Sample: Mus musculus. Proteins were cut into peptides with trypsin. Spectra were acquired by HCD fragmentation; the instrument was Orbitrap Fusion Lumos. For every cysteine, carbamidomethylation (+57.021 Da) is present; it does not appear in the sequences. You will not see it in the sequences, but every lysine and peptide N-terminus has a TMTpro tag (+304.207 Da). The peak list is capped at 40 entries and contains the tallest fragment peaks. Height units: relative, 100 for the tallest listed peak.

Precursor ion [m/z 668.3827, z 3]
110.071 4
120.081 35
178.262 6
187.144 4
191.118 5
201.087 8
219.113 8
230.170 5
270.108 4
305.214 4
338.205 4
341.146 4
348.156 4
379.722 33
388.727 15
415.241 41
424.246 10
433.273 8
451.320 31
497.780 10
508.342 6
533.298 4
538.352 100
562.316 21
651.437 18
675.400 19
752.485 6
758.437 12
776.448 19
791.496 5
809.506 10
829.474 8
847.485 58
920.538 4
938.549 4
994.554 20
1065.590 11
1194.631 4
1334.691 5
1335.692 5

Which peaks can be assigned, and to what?
451.320 y1, 538.352 y2, 651.437 y3, 752.485 y4, 809.506 y5, 938.549 y6, 433.273 b1, 562.316 b2, 675.400 b3, 776.448 b4, 847.485 b5, 994.554 b6, 1065.590 b7, 1194.631 b8, 791.496 y5-H2O, 920.538 y6-H2O, 758.437 b4-H2O, 829.474 b5-H2O, 1334.691 b10-H2O, 191.118 AF-CO internal, 201.087 AE internal, 219.113 AF internal, 348.156 FAE internal, 120.081 imm F, 305.214 cleaved tag, 1335.692 b10-H2O isotope

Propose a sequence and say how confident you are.
1. QEITAFAEGTISK (prob. 99%)

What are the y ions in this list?
y1, y2, y3, y4, y5 and y6.